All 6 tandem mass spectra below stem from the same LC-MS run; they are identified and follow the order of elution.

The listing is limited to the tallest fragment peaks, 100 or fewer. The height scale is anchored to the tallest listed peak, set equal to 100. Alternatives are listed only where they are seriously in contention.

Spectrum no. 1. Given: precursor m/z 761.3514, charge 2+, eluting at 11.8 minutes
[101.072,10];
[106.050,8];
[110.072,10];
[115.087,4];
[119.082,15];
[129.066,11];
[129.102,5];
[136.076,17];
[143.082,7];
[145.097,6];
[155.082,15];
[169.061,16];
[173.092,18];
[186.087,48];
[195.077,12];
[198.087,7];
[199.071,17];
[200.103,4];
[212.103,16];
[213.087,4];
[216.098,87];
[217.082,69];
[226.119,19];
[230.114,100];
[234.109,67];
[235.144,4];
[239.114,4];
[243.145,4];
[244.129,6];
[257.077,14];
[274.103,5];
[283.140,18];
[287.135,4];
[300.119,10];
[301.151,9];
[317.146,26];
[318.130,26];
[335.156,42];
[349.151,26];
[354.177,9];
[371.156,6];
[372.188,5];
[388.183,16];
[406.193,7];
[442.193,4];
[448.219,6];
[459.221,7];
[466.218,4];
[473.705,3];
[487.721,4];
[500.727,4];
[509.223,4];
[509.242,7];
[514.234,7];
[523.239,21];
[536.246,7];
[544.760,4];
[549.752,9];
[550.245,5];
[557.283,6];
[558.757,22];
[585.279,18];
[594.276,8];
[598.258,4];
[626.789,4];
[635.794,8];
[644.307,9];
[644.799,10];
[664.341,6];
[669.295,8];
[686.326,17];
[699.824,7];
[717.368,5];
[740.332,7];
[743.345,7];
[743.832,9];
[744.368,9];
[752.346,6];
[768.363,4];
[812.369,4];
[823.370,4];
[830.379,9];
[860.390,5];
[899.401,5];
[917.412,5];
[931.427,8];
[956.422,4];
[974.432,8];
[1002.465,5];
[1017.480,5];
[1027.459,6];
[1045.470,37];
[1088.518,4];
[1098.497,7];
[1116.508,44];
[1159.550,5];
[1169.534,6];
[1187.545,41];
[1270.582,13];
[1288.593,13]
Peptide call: GQYVHTGSSGAAATQS - 99%
PTMs: none
Precursor error: +1.8 ppm
Explained intensity: 83%
Observed mass: 1520.688 Da
Interpreted peaks:
m/z 101.072: Q immonium
m/z 106.050: y1
m/z 110.072: H immonium
m/z 115.087: int AA-CO
m/z 129.066: int GA
m/z 136.076: Y immonium
m/z 143.082: int AA
m/z 145.097: int AT-CO
m/z 155.082: int AT-H2O
m/z 169.061: b2-NH3
m/z 173.092: int AT
m/z 186.087: b2
m/z 200.103: int GAA
m/z 212.103: int TQ-H2O
m/z 216.098: y2-H2O
m/z 217.082: y2-NH3
m/z 226.119: int AAT-H2O
m/z 230.114: int TQ
m/z 234.109: y2
m/z 239.114: int HT
m/z 244.129: int AAT
m/z 283.140: int ATQ-H2O
m/z 287.135: int SGAA
m/z 301.151: int ATQ
m/z 317.146: y3-H2O
m/z 318.130: y3-NH3
m/z 335.156: y3
m/z 349.151: b3
m/z 372.188: int AATQ
m/z 388.183: y4-H2O
m/z 406.193: y4
m/z 448.219: b4
m/z 459.221: y5-H2O
m/z 487.721: b10(2+)
m/z 514.234: b11-H2O(2+)
m/z 523.239: b11(2+)
m/z 549.752: b12-H2O(2+)
m/z 550.245: b12-NH3(2+)
m/z 557.283: a5
m/z 558.757: b12(2+)
m/z 585.279: b5
m/z 594.276: b13(2+)
m/z 635.794: b14-H2O(2+)
m/z 644.799: b14(2+)
m/z 669.295: b6-NH3
m/z 686.326: b6
m/z 699.824: b15-H2O(2+)
m/z 743.345: b7
m/z 752.346: prec-H2O(2+)
m/z 812.369: b8-H2O
m/z 830.379: b8
m/z 899.401: b9-H2O
m/z 917.412: b9
m/z 956.422: b10-H2O
m/z 974.432: b10
m/z 1017.480: a11
m/z 1027.459: b11-H2O
m/z 1045.470: b11
m/z 1088.518: a12
m/z 1098.497: b12-H2O
m/z 1116.508: b12
m/z 1159.550: a13
m/z 1169.534: b13-H2O
m/z 1187.545: b13
m/z 1270.582: b14-H2O
m/z 1288.593: b14

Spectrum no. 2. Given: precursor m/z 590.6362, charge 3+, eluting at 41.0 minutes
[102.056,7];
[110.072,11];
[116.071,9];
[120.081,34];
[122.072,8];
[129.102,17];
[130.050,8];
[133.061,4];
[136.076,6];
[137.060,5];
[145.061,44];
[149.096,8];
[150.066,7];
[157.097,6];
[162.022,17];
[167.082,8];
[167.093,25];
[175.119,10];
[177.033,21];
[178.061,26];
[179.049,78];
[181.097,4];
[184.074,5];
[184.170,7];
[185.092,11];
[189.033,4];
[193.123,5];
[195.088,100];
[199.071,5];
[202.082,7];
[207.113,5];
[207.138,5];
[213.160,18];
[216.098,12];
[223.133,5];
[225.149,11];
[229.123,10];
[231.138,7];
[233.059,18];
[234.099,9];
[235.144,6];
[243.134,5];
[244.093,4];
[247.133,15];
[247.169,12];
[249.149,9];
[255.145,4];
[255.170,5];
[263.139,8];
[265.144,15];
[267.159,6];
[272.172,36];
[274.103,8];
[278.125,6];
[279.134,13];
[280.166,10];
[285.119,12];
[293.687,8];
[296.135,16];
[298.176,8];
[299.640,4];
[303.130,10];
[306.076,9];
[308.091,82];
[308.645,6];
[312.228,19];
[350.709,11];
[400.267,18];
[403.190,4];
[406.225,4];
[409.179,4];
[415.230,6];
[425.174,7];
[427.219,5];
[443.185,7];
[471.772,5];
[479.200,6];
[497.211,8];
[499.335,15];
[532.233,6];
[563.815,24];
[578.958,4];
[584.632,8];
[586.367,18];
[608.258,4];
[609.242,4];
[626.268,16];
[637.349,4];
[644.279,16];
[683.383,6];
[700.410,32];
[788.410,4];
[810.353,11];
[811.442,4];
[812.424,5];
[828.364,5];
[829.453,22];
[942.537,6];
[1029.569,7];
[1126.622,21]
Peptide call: GHTNSFPSLENSVKPR - 99%
PTMs: none
Precursor error: +0.6 ppm
Explained intensity: 51%
Observed mass: 1768.887 Da
Interpreted peaks:
m/z 102.056: E immonium
m/z 110.072: H immonium
m/z 120.081: F immonium
m/z 157.097: int PS-CO
m/z 167.082: int PS-H2O
m/z 167.093: a2
m/z 175.119: y1
m/z 184.074: int NS-H2O
m/z 185.092: int PS
m/z 195.088: b2
m/z 202.082: int NS
m/z 216.098: int TN
m/z 243.134: int LE
m/z 244.093: int EN
m/z 255.145: y2-NH3
m/z 272.172: y2
m/z 278.125: b3-H2O
m/z 280.166: int PSL-H2O
m/z 285.119: int TNS-H2O
m/z 293.687: y5(2+)
m/z 296.135: b3
m/z 298.176: int PSL
m/z 303.130: int TNS
m/z 350.709: y6(2+)
m/z 400.267: y3
m/z 406.225: y7-H2O(2+)
m/z 415.230: y7(2+)
m/z 427.219: int PSLE
m/z 471.772: y8(2+)
m/z 479.200: b5-H2O
m/z 497.211: b5
m/z 499.335: y4
m/z 563.815: y10(2+)
m/z 584.632: prec-H2O(3+)
m/z 586.367: y5
m/z 626.268: b6-H2O
m/z 637.349: y11(2+)
m/z 644.279: b6
m/z 683.383: y6-NH3
m/z 700.410: y6
m/z 788.410: y14(2+)
m/z 810.353: b8-H2O
m/z 811.442: y7-H2O
m/z 812.424: y7-NH3
m/z 828.364: b8
m/z 829.453: y7
m/z 942.537: y8
m/z 1029.569: y9
m/z 1126.622: y10

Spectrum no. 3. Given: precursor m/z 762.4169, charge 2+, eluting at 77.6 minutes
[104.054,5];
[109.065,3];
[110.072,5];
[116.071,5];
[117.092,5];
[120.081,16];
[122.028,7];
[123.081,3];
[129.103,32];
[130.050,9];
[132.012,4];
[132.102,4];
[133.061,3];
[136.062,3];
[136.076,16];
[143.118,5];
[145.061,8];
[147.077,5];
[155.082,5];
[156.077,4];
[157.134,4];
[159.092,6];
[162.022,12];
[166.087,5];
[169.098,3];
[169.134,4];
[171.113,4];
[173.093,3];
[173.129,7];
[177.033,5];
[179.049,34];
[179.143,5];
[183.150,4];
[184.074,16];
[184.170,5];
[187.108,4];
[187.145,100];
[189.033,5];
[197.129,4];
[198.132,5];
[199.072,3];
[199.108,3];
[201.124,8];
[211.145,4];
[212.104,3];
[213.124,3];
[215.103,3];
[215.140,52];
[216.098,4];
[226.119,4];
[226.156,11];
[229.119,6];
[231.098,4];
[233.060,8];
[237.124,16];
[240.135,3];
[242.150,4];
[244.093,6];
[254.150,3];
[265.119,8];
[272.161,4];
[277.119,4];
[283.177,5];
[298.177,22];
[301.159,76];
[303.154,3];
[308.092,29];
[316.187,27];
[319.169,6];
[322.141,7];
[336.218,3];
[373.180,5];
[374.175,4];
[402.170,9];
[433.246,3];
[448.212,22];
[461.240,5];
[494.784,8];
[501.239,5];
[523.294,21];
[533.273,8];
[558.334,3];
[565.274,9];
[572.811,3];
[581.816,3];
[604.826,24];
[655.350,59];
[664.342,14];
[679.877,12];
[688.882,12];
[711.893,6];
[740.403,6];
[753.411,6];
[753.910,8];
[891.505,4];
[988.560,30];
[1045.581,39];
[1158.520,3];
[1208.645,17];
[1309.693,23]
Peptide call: TITYGPKVVRNEF - 99%
PTMs: none
Precursor error: +3.2 ppm
Explained intensity: 54%
Observed mass: 1522.819 Da
Interpreted peaks:
m/z 120.081: F immonium
m/z 136.076: Y immonium
m/z 155.082: int GP
m/z 166.087: y1
m/z 187.145: a2
m/z 197.129: b2-H2O
m/z 215.140: b2
m/z 216.098: int NE-CO
m/z 226.156: int PK
m/z 237.124: int TY-CO
m/z 244.093: int NE
m/z 265.119: int TY
m/z 277.119: y2-H2O
m/z 283.177: int GPK
m/z 298.177: b3-H2O
m/z 316.187: b3
m/z 322.141: int TYG
m/z 461.240: b4-H2O
m/z 494.784: y8(2+)
m/z 523.294: y9(2+)
m/z 558.334: b10(2+)
m/z 565.274: y4
m/z 604.826: y10(2+)
m/z 655.350: y11(2+)
m/z 664.342: y5
m/z 679.877: b12(2+)
m/z 711.893: y12(2+)
m/z 753.411: prec-H2O(2+)
m/z 753.910: prec-NH3(2+)
m/z 891.505: y7
m/z 988.560: y8
m/z 1045.581: y9
m/z 1208.645: y10
m/z 1309.693: y11

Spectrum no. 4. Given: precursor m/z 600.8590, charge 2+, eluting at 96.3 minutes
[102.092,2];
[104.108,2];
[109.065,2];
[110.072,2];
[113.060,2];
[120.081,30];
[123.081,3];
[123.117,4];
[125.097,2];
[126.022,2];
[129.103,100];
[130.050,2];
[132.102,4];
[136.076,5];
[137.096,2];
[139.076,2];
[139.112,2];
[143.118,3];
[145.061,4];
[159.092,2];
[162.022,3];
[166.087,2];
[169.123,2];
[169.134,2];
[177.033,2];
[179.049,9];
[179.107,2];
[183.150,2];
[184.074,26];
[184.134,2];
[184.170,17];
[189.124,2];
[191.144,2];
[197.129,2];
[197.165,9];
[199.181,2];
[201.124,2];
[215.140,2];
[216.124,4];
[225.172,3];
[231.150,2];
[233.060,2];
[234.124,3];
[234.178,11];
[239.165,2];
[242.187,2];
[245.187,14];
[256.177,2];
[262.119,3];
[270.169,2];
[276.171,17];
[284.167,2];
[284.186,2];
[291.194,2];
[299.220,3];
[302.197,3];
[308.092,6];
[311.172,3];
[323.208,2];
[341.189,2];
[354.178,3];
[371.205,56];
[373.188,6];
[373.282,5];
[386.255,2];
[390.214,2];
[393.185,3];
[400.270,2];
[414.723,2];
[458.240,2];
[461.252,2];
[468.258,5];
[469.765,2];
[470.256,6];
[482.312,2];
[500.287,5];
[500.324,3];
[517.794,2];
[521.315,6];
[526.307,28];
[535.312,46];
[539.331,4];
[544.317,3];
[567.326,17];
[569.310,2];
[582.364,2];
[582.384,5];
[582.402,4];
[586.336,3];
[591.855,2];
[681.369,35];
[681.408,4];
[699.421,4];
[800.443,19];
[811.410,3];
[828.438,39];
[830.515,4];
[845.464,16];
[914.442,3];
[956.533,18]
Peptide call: RVDPVNFKLL - 99%
PTMs: none
Precursor error: +0.7 ppm
Explained intensity: 53%
Observed mass: 1199.703 Da
Interpreted peaks:
m/z 120.081: F immonium
m/z 132.102: y1
m/z 169.134: int PV-CO
m/z 197.129: int PV
m/z 234.124: int NF-CO
m/z 242.187: int KL
m/z 245.187: y2
m/z 256.177: b2
m/z 262.119: int NF
m/z 276.171: int FK
m/z 284.167: b5(2+)
m/z 311.172: int PVN
m/z 341.189: b6(2+)
m/z 354.178: b3-NH3
m/z 371.205: b3
m/z 373.282: y3
m/z 390.214: int NFK
m/z 414.723: b7(2+)
m/z 458.240: int PVNF
m/z 468.258: b4
m/z 469.765: b8-H2O(2+)
m/z 470.256: b8-NH3(2+)
m/z 526.307: b9-H2O(2+)
m/z 535.312: b9(2+)
m/z 539.331: a5
m/z 567.326: b5
m/z 586.336: int PVNFK
m/z 591.855: prec-H2O(2+)
m/z 681.369: b6
m/z 699.421: int PVNFKL
m/z 800.443: a7
m/z 811.410: b7-NH3
m/z 828.438: b7
m/z 830.515: y7
m/z 956.533: b8

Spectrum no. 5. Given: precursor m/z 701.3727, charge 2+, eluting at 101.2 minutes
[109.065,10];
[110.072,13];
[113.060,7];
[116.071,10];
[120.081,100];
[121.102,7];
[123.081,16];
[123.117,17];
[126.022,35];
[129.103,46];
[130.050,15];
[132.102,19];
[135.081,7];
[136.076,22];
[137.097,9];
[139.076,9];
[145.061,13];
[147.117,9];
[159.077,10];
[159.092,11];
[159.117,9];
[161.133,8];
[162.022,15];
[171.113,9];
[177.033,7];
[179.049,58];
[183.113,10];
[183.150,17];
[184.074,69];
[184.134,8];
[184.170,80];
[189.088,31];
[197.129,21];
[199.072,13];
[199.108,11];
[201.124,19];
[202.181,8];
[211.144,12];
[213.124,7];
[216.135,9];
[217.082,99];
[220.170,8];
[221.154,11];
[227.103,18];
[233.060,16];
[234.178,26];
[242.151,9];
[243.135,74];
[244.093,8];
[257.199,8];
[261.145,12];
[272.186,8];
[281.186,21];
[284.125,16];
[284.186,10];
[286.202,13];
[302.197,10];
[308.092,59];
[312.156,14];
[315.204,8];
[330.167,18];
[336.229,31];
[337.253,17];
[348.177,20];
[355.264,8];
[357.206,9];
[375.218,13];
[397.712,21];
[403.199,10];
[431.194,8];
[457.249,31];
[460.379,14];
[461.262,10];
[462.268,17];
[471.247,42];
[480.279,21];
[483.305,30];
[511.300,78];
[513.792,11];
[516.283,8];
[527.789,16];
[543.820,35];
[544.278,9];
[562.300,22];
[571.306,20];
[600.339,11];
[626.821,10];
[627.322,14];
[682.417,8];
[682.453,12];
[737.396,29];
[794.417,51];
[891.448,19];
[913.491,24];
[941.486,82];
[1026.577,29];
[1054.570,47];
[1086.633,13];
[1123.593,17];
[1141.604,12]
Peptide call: PRASVPEGFLSEL - 99%
PTMs: none
Precursor error: +0.6 ppm
Explained intensity: 39%
Observed mass: 1400.731 Da
Interpreted peaks:
m/z 120.081: F immonium
m/z 132.102: y1
m/z 243.135: y2-H2O
m/z 261.145: y2
m/z 284.125: int PEG
m/z 330.167: y3-H2O
m/z 348.177: y3
m/z 397.712: b8(2+)
m/z 431.194: int PEGF
m/z 461.262: y4
m/z 471.247: b9(2+)
m/z 483.305: a5
m/z 511.300: b5
m/z 527.789: b10(2+)
m/z 544.278: int PEGFL
m/z 562.300: b11-H2O(2+)
m/z 571.306: b11(2+)
m/z 626.821: b12-H2O(2+)
m/z 627.322: b12-H2O(2+) 13C
m/z 737.396: b7
m/z 794.417: b8
m/z 891.448: y8
m/z 913.491: a9
m/z 941.486: b9
m/z 1026.577: a10
m/z 1054.570: b10
m/z 1123.593: b11-H2O
m/z 1141.604: b11

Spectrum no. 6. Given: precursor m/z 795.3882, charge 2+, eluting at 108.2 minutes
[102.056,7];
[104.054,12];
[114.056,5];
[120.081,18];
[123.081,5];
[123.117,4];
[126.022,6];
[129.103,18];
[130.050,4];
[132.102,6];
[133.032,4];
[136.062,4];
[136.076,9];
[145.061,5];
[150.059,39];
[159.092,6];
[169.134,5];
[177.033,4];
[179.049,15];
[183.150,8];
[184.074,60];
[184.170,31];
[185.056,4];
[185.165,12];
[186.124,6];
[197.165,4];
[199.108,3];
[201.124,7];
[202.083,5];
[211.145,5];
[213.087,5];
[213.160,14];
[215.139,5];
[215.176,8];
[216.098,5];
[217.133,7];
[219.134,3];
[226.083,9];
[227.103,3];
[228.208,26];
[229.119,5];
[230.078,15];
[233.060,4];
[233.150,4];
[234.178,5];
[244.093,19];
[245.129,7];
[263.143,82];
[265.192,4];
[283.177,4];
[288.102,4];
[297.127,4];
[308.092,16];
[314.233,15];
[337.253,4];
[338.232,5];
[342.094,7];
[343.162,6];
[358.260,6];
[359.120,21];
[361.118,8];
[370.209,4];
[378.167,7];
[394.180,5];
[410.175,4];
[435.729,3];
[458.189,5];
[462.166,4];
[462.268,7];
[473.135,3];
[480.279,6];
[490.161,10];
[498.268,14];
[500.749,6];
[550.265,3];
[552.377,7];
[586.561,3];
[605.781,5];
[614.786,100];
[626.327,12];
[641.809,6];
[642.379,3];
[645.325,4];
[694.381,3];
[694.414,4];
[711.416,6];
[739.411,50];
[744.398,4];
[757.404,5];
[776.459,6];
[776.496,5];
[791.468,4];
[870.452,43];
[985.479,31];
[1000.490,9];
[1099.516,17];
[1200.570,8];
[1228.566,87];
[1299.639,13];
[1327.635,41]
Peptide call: [Acetyl]-ADLRQLMDNEVLM - 99%
PTMs: acetylation on the N-terminus
Precursor error: +1.8 ppm
Explained intensity: 60%
Observed mass: 1588.762 Da
Interpreted peaks:
m/z 102.056: E immonium
m/z 104.054: M immonium
m/z 114.056: b1
m/z 150.059: y1
m/z 185.165: int VL-CO
m/z 201.124: int DL-CO
m/z 202.083: int DN-CO
m/z 213.160: int VL
m/z 216.098: int NE-CO
m/z 226.083: int NE-H2O
m/z 229.119: int DL
m/z 230.078: int DN
m/z 244.093: int NE
m/z 263.143: y2
m/z 343.162: int NEV
m/z 359.120: int DNE
m/z 361.118: int MDN
m/z 370.209: b6(2+)
m/z 435.729: b7(2+)
m/z 458.189: int DNEV
m/z 490.161: int MDNE
m/z 498.268: b4
m/z 550.265: b9(2+)
m/z 605.781: b10-H2O(2+)
m/z 614.786: b10(2+)
m/z 626.327: b5
m/z 711.416: a6
m/z 739.411: b6
m/z 870.452: b7
m/z 985.479: b8
m/z 1099.516: b9
m/z 1200.570: a10
m/z 1228.566: b10
m/z 1299.639: a11
m/z 1327.635: b11

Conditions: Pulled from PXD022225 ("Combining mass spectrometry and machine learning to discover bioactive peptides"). Organism of origin: Mus musculus. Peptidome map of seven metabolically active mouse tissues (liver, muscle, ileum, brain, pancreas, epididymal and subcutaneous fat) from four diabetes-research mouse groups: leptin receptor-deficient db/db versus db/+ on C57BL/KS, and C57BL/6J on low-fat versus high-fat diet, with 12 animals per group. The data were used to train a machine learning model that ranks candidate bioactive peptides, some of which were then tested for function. Prep note: protease digestion skipped. Ion dissociation was performed by HCD.